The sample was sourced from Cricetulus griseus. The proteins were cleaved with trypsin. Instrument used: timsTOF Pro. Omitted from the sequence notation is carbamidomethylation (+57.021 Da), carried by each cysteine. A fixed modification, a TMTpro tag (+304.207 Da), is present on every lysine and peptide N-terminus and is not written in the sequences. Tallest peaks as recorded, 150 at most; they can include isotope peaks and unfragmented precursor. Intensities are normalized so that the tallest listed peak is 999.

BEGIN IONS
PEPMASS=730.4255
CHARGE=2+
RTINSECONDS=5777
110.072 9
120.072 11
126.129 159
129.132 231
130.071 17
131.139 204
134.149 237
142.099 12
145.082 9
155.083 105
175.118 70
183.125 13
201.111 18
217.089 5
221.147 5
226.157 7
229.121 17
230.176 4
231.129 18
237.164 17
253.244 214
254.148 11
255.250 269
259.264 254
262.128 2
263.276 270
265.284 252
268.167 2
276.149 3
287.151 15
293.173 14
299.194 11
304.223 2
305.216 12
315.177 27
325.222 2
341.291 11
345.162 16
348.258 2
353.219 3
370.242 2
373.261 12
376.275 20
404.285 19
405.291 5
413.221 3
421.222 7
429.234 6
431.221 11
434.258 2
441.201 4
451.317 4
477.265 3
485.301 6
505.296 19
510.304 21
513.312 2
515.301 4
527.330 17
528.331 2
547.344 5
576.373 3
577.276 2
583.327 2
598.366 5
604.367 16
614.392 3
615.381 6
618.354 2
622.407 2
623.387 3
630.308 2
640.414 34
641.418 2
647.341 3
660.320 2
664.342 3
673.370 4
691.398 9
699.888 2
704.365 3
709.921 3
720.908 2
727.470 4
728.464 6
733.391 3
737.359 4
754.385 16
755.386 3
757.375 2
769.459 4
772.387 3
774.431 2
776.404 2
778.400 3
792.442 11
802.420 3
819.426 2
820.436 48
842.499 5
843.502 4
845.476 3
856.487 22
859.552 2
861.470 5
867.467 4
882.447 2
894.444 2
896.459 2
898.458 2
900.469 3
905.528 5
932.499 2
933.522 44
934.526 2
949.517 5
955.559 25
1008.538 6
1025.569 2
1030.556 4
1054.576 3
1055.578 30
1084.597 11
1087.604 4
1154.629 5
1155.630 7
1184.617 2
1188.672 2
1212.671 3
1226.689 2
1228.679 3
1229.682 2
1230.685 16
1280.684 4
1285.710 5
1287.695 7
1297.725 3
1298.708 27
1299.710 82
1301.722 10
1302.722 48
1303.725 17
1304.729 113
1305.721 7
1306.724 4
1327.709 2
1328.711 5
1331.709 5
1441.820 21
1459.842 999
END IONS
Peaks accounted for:
y1: 175.118
y3: 373.261
y5: 527.330
y6: 640.414
y7: 769.459
y8: 856.487
y9: 955.559
y10: 1084.597
b2: 505.296
b3: 604.367
b4: 691.398
b5: 820.436
b6: 933.522
b8: 1087.604
y5-NH3: 510.304
y6-NH3: 623.387
b5-H2O: 802.420
a1: 348.258
a3: 576.373
a5: 792.442
a6: 905.528
prec: 1459.842
intact tag: 305.216
tag reporter: 126.129
tag reporter: 129.132
tag reporter: 131.139
tag reporter: 134.149
y5 iso1: 528.331
y6 iso1: 641.418
b6 iso1: 934.526
Top hit: AEVSELPGVVR - 0.90
Formula: C58[13C]7H111N15[15N]2O20 | Monoisotopic mass: 1458.8367 Da | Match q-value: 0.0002 | Observed mass: 1458.836 Da | Order not shown by the fragments: P7-G8